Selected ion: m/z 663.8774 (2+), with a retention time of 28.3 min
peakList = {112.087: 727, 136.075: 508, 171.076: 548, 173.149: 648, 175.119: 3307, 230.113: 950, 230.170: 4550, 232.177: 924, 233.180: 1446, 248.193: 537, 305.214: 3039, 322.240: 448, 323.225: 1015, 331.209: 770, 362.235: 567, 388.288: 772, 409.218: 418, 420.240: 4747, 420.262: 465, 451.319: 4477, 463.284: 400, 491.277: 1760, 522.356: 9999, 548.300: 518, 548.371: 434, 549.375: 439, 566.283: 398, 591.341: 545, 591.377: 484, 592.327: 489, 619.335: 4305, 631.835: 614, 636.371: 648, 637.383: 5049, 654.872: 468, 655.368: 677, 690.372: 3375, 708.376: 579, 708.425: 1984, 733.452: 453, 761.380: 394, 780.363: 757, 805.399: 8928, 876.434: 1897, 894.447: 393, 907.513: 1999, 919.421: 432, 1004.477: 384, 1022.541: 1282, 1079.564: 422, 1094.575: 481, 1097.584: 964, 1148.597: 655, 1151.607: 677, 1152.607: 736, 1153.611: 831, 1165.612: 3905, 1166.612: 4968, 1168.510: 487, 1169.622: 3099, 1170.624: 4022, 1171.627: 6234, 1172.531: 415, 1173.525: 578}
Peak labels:
y(1)+ +K[TMTpro]: 451.319
y(2)+ +A: 522.356
y(3)+ +D: 637.383
y(4)+ +A: 708.425
y(6)+ +AQ: 907.513
b(1)+ +[TMTpro]-D: 420.240
b(2)+ +A: 491.277
b(3)+ +Q: 619.335
b(4)+ +A: 690.372
b(5)+ +D: 805.399
b(6)+ +A: 876.434
a(2)+: 463.284
a(3)+: 591.341
precursor-H2O++: 654.872
precursor-NH3++: 655.368
cleaved tag: 305.214
Best match: [TMTpro]-DAQADAK[TMTpro]
Match confidence: 99%
Alternatives: none close
Monoisotopic mass: 1325.7436 Da
Precursor mass error: -2.5 ppm
Share of listed intensity explained: 49%
Bonds covered: 6 of 6
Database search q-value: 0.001
From protein: BTB/POZ domain-containing protein KCTD12 (KCTD12, Q96CX2)
Location: 223-229
Protein's organism: Homo sapiens
Precursor neutral mass: 1325.740 Da
Residues whose order the peaks leave open: none

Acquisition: Sample origin: Homo sapiens. The protease here was trypsin. Measured on Orbitrap Exploris 480 (HCD).